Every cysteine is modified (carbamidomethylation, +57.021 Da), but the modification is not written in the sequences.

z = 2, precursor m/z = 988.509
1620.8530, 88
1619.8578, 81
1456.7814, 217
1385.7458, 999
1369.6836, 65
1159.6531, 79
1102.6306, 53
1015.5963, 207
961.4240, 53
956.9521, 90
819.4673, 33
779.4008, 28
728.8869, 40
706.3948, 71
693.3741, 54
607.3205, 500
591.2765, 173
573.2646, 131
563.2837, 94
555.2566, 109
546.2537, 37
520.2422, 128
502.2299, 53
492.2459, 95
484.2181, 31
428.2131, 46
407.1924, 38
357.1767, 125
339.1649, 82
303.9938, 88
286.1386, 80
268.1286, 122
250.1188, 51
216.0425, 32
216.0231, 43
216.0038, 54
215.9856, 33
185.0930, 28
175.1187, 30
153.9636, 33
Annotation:
175.1187,y1 +R
607.3205,y5
706.3948,y6 +V
819.4673,y7 +L
1015.5963,y9 +PV
1102.6306,y10 +S
1159.6531,y11 +G
1385.7458,y13 +PE
693.3741,y13 2+
1456.7814,y14 +A
728.8869,y14 2+
1619.8578,y15 +Y
185.0930,b2 +PS
286.1386,b3 +T
357.1767,b4 +A
520.2422,b5 +Y
591.2765,b6 +A
961.4240,b10
1369.6836,b14
268.1286,b3-H2O
339.1649,b4-H2O
502.2299,b5-H2O
573.2646,b6-H2O
492.2459,a5
563.2837,a6
407.1924,int. TAYA
1620.8530,y15 iso1
Best match: PSTAYAPEGSPVLVPAYTR (99%)
Chemical formula: C90H138N22O28; Calculated mass: 1975.0051 Da; Explained intensity: 85%; Taxon: Bos taurus; Neutral mass: 1975.003 Da; Order not shown by the fragments: P1-S2, P7-E8, P11-V12, P15-T18

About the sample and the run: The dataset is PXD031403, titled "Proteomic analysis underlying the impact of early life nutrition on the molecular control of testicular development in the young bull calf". Organism: Bos taurus. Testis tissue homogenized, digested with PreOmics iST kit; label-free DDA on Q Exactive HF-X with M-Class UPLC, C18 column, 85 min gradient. Conditions of this sample: material: testes parenchyma. The digesting enzyme was trypsin. MS/MS fragmentation: HCD.